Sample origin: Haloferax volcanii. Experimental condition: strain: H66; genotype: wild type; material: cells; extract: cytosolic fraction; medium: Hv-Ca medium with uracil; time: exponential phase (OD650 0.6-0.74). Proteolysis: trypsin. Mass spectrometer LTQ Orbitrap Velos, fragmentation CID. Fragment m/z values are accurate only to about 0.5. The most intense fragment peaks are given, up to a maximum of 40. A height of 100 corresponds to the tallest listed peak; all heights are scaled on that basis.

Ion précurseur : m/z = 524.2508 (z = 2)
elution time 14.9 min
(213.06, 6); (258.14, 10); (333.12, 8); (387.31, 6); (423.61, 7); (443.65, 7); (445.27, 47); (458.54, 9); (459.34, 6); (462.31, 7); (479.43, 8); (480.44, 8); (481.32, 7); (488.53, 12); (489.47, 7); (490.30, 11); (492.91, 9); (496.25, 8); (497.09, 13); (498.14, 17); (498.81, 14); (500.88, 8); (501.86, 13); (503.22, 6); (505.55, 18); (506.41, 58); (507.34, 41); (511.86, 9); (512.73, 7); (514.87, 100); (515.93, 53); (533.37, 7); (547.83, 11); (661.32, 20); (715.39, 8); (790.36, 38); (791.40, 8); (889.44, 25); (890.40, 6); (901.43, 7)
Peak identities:
* 333.12 = y3+
* 462.31 = y4+
* 533.37 = y5+
* 661.32 = y6+
* 790.36 = y7+
* 889.44 = y8+
* 445.27 = y8++
* 258.14 = b3+
* 715.39 = b7+
* 901.43 = b9+
* 498.14 = b5-NH3+
* 514.87 = precursor-H2O++
* 791.40 = y7+ 13C
* 890.40 = y8+ 13C
Best hit: SAVEQAEGEK [near certain, 99%]
PTMs: none
Error: -0.9 ppm
Observed mass: 1046.487 Da
Stretches of unproven order: S1-A2, G8-E9